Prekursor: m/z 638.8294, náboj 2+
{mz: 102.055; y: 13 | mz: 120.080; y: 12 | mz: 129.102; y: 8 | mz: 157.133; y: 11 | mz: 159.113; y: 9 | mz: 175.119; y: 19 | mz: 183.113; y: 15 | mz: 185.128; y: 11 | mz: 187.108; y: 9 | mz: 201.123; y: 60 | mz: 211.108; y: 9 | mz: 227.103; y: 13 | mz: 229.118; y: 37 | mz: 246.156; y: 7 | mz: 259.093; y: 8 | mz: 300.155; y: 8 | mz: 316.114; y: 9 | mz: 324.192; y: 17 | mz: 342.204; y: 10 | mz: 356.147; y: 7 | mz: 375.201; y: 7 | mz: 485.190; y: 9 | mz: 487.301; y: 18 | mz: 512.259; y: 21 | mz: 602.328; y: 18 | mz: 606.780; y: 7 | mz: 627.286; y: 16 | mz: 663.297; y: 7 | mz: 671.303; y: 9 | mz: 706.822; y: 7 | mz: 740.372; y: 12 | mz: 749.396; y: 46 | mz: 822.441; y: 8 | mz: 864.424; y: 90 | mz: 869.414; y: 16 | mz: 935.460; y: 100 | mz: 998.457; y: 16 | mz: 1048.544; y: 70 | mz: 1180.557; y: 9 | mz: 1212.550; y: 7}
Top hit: EVLADFDQLAR [0.99]
PTMs: none; Elemental formula: C56H89N15O19; Error: -1.3 ppm; Matched intensity: 72%; Cleavages seen: 8 of 10; Taxon: Toxoplasma gondii
Ion assignments: 935.460 = y(8), 864.424 = y(7), 1048.544 = y(9), 201.123 = a(2), 749.396 = y(6), 229.118 = b(2), 175.119 = y(1), 487.301 = y(4), 602.328 = y(5), 324.192 = b(3)-H2O, 102.055 = a(1), 120.080 = Imm-F, 185.128 = int LA, 157.133 = int LA-CO, 342.204 = b(3), 211.108 = b(2)-H2O, 300.155 = int LAD, 246.156 = y(2), 375.201 = y(6)^2

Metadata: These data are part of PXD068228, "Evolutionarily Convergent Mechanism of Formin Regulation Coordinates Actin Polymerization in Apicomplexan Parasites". Species of origin: Toxoplasma gondii ME49. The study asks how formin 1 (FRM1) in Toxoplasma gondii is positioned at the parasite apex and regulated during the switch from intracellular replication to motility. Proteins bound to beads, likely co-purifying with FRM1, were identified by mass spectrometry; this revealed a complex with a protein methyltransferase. Sample conditions: strain: ME49; extract: in-gel tryptic digest. Digest: trypsin. Data acquired on Orbitrap Eclipse.